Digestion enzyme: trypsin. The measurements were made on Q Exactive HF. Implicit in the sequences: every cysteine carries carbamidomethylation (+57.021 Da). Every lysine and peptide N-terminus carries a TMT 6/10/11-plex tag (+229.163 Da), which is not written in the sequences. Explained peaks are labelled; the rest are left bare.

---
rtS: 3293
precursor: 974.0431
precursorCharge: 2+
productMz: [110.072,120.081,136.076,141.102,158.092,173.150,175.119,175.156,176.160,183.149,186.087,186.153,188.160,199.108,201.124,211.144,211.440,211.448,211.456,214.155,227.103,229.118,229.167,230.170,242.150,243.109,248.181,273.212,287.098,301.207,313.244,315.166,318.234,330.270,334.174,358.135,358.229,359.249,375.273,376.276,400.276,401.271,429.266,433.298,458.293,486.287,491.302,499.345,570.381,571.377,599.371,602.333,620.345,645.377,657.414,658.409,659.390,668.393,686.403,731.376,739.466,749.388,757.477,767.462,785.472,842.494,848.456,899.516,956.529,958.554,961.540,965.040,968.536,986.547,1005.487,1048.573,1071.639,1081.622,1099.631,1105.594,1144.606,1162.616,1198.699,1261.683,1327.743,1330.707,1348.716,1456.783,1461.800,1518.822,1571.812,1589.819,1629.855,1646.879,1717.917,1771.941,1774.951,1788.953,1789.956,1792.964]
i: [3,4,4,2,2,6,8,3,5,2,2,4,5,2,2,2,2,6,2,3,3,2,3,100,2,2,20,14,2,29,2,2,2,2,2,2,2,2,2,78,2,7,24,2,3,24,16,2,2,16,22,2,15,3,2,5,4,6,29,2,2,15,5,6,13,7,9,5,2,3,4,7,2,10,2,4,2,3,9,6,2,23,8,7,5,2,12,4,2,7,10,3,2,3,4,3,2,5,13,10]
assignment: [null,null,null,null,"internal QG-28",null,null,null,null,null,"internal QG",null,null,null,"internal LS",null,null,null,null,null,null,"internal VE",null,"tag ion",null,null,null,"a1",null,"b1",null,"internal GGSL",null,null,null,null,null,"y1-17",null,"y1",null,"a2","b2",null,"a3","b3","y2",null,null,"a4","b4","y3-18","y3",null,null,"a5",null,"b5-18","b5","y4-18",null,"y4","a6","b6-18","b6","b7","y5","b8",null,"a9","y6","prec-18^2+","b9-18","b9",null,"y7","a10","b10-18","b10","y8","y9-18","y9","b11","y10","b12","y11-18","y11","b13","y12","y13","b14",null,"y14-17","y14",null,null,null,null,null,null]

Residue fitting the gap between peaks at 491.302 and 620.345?
The spacing comes out at 129.043. That corresponds to glutamate (E), residue mass 129.043.

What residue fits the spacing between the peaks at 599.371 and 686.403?
Peak-to-peak difference 87.032; matches serine (S), residue mass 87.032.

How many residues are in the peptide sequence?
It has 15 residues.

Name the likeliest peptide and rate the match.
AQGLSVGGSLVEEDK, very high

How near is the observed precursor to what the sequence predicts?
The error is -0.5 ppm relative to the theoretical m/z of 974.0436.

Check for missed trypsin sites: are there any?
Zero missed sites.

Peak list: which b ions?
b1, b2, b3, b4, b5, b6, b7, b8, b9, b10, b11, b12, b13 and b14.

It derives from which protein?
Phosphoglycerate kinase (pgk, Q31P73), residues 233 to 247 (not unique: other genes encoding it, 1).